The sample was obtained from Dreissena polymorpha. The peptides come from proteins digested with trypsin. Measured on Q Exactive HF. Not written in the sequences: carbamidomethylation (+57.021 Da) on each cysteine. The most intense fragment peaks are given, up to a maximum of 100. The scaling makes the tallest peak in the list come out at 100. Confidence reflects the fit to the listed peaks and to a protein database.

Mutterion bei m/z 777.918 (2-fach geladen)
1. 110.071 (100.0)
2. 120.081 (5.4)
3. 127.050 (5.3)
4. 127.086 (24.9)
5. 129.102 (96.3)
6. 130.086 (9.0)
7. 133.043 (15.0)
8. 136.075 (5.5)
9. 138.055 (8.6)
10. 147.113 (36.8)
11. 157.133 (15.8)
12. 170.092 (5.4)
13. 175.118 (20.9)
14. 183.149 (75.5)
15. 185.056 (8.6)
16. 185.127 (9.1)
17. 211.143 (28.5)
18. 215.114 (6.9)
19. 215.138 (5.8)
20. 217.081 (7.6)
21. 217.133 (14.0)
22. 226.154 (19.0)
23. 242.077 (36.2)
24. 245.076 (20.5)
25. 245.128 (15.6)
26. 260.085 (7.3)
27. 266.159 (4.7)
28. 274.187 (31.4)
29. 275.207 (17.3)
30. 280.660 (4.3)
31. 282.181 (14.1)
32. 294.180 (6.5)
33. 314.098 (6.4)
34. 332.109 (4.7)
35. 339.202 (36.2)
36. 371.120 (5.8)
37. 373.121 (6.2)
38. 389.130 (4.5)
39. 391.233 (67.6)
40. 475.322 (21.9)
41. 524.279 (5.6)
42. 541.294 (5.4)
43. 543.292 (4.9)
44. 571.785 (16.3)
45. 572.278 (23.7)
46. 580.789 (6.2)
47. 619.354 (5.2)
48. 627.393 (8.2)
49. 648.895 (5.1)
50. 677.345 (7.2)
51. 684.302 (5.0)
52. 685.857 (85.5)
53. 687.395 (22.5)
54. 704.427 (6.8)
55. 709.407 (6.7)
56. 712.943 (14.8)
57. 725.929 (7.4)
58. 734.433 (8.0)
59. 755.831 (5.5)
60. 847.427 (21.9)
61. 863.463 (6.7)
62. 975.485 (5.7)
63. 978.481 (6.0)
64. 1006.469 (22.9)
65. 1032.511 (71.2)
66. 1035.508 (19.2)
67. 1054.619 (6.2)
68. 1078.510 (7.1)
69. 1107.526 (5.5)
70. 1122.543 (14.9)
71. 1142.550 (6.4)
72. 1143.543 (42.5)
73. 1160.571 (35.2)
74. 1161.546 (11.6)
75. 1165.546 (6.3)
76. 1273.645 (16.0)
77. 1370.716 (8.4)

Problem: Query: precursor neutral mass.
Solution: The calculation (m/z − 1.00728) × 2 returns 1553.821 Da.

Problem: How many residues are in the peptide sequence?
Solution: It has 14 residues.

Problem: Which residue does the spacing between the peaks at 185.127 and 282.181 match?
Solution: The separation is 97.054, consistent with proline (P) at residue mass 97.053.

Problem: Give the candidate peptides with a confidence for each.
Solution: LAPIQGQCPDSLKK
Probability: 99%

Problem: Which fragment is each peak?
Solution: 129.10 is y1-H2O | 130.09 is y1-NH3 | 133.04 is imm. C(cam) | 147.11 is y1 | 157.13 is a2 | 185.13 is b2 | 275.21 is y2 | 282.18 is b3 | 339.20 is int. PIQ | 475.32 is y4 | 524.28 is int. PIQGQ | 541.29 is int. PDSLK | 571.79 is y10-H2O 2+ | 572.28 is y10-NH3 2+ | 580.79 is y10 2+ | 677.35 is y12-NH3 2+ | 685.86 is y12 2+ | 687.40 is y6 | 847.43 is y7 | 975.49 is y8 | 1032.51 is y9 | 1142.55 is y10-H2O | 1143.54 is y10-NH3 | 1160.57 is y10 | 1273.65 is y11 | 1370.72 is y12